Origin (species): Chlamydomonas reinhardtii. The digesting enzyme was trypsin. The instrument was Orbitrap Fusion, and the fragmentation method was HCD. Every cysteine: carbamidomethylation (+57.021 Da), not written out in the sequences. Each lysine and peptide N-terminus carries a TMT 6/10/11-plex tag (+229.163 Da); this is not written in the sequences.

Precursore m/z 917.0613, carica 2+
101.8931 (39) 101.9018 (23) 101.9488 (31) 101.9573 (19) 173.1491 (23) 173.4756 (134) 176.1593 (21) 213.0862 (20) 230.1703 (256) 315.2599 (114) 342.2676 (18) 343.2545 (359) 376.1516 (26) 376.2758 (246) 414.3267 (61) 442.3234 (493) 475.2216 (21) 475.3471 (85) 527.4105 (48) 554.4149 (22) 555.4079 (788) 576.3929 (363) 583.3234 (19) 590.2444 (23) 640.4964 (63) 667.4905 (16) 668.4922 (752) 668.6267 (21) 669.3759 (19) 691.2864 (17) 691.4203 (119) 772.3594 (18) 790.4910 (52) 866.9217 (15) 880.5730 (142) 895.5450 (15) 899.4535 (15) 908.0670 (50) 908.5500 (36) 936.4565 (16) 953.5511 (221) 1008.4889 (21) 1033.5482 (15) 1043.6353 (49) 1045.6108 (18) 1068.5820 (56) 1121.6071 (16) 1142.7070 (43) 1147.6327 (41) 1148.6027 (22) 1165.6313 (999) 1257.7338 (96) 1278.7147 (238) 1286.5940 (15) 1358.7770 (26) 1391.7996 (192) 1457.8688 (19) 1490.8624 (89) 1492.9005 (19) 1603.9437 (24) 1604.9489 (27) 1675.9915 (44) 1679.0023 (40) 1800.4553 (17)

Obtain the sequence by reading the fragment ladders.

Precursor m/z 917.0613 at 2+ works out to 1832.108 Da neutral mass.

Start at 19.018 (water plus a proton) and follow the y series from the C-terminus:
y1 376.2758: +357.2580 = K(+229.16)
y2 475.3471: +99.0713 = V
y3 576.3929: +101.0458 = T
y4 691.4203: +115.0274 = D
y5 790.4910: +99.0707 = V
y6 953.5511: +163.0601 = Y
y7 1068.5820: +115.0309 = D
y8 1165.6313: +97.0493 = P
y9 1278.7147: +113.0834 = L/I
y10 1391.7996: +113.0849 = L/I
y11 1490.8624: +99.0628 = V
Intact peptide (MH+) less the final y ion: 342.25 = L/I with the terminal +229.16

b ladder, starting at 1.007 for a proton, read from the N-terminus:
b1 343.2545: +342.2472 = L/I with the terminal +229.16
b2 442.3234: +99.0689 = V
b3 555.4079: +113.0845 = L/I
b4 668.4922: +113.0843 = L/I
b6 880.5730: +212.0808 = maybe D + P; order not shown
b7 1043.6353: +163.0623 = Y
b8 1142.7070: +99.0717 = V
b9 1257.7338: +115.0268 = D
b10 1358.7770: +101.0432 = T
From the final b ion to the whole peptide (MH+ minus water): 456.33 = maybe K(+229.16) + V; order not shown

The peptide LVLLPDYVDTVK is the match, with a theoretical mass of 1832.106 Da. These steps cannot tell L from I.

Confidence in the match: 99%
Matched peaks:
int. PD: 213.0862
intact tag: 230.1703
a(1): 315.2599
b(1): 343.2545
int. PDY: 376.1516
y(1): 376.2758
a(2): 414.3267
b(2): 442.3234
int. PDYV: 475.2216
y(2): 475.3471
a(3): 527.4105
b(3): 555.4079
y(3): 576.3929
y(8)^2: 583.3234
int. PDYVD: 590.2444
a(4): 640.4964
b(4): 668.4922
y(4): 691.4203
y(5): 790.4910
b(6): 880.5730
prec-NH3^2: 908.5500
y(6): 953.5511
b(7): 1043.6353
y(7): 1068.5820
b(8): 1142.7070
y(8)-H2O: 1147.6327
y(8)-NH3: 1148.6027
y(8): 1165.6313
b(9): 1257.7338
y(9): 1278.7147
b(10): 1358.7770
y(10): 1391.7996
y(11): 1490.8624